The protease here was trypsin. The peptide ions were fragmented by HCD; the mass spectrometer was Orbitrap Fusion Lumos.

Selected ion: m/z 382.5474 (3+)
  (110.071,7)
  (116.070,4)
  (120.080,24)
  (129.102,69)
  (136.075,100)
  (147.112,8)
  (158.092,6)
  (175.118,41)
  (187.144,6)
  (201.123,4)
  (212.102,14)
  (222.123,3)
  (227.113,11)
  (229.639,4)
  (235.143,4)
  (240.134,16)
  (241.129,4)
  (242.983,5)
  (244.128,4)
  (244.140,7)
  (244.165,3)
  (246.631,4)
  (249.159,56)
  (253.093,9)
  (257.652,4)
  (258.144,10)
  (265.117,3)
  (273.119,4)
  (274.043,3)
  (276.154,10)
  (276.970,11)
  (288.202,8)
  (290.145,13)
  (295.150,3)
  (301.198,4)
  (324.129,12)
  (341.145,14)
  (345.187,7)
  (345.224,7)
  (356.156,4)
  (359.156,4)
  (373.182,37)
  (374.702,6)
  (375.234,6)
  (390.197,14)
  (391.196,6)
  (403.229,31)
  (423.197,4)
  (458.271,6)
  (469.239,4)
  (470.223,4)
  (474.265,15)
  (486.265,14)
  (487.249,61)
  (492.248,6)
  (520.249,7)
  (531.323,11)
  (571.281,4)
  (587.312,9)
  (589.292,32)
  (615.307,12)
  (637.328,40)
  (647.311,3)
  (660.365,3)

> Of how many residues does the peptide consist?
9 residues in total.

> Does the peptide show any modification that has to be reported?
None to report.

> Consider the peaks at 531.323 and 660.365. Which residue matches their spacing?
Gap: 129.042 | Match: glutamate (E) | Residue mass: 129.043

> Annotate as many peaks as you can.
175.12 [y1] | 290.15 [y2] | 403.23 [y3] | 531.32 [y4] | 660.37 [y5] | 373.18 [b3] | 486.27 [b4] | 615.31 [b5] | 158.09 [y1-NH3] | 273.12 [y2-NH3] | 257.65 [y4-NH3(2+)] | 241.13 [b2-NH3] | 356.16 [b3-NH3] | 469.24 [b4-NH3] | 345.19 [a3] | 458.27 [a4] | 587.31 [a5]

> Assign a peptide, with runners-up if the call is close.
TRDLEKLDR
Chance of being right: 99%
Close rivals: none close